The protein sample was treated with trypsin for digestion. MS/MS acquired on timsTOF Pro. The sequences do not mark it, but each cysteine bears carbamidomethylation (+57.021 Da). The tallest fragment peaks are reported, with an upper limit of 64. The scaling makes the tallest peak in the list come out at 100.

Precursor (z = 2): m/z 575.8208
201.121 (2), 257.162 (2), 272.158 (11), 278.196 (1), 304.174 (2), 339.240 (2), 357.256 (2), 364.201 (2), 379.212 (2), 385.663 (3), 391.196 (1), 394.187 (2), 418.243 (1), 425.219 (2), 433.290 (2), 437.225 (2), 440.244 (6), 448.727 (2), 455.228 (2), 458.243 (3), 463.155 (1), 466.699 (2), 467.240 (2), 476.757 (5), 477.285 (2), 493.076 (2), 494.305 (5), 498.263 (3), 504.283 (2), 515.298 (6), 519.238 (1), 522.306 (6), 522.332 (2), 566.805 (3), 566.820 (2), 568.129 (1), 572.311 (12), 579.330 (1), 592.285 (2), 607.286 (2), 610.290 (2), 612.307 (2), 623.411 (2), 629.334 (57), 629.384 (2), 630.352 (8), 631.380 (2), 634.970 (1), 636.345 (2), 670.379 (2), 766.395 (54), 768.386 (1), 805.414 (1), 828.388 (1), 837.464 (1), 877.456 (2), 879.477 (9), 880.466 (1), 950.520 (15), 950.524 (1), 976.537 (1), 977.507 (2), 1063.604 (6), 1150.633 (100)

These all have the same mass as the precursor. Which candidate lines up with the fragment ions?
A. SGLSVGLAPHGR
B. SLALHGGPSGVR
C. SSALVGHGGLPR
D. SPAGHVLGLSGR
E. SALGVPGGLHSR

B
Tally of matched b and y ions: 2 for A, 16 for B, 5 for C, 2 for D and 5 for E.

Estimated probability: 0.99
Identified fragments:
  1150.633 prec
  629.334 y7
  766.395 y8
  950.520 y10
  572.311 y6
  272.158 b3
  879.477 y9
  515.298 y5
  522.306 b5
  440.244 y9^2+
  1063.604 y11
  498.263 y5-NH3
  877.456 b10
  201.121 b2
  467.240 y10-NH3^2+
  504.283 b5-H2O
  612.307 y7-NH3
  636.345 b7
  566.820 prec-H2O^2+
  379.212 int. ALHG
  257.162 y2-NH3
  976.537 b11
  418.243 y4
  579.330 b6